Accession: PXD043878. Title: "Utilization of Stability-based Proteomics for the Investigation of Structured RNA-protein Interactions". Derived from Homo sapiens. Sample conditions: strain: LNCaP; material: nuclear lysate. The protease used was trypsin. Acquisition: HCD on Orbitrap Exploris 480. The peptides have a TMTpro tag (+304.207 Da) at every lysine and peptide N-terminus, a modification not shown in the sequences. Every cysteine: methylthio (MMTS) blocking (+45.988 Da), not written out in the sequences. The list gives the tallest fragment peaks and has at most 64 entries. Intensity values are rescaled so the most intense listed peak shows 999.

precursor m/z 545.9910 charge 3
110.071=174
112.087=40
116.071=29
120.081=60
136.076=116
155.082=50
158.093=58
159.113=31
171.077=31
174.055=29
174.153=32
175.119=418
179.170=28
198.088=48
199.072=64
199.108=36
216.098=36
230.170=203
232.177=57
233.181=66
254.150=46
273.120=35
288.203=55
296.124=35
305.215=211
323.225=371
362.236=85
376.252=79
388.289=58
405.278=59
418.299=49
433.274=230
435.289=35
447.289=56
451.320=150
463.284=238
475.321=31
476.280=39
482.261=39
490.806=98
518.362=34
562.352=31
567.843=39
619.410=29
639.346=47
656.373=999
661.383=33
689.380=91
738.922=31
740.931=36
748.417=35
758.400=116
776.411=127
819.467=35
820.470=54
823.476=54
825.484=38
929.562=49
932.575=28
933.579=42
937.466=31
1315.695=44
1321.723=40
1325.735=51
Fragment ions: [(175.119, "y1+ +R"), (656.373, "y6+"), (433.274, "b1+ +Q"), (490.806, "b3++ +KD"), (567.843, "b5++ +PG"), (158.093, "y1-NH3+"), (273.120, "y2-NH3+"), (639.346, "y6-NH3+"), (405.278, "a1+"), (254.150, "int(PGV)"), (482.261, "int(PGVLD)"), (112.087, "Imm-R-NH3"), (305.215, "intact tag")]
Candidates: {"QKDPGVLDR": "highly likely, 95%"}
Precursor mass error: -5.5 ppm
Backbone bonds with an ion: 4 of 8
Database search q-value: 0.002
Protein match: Protein S100-A11 (S100A11, P31949)
Location: 54-62
Termini: one end was not made by the enzyme
Stretches of unproven order: K2-D3, P4-G5, V6-D8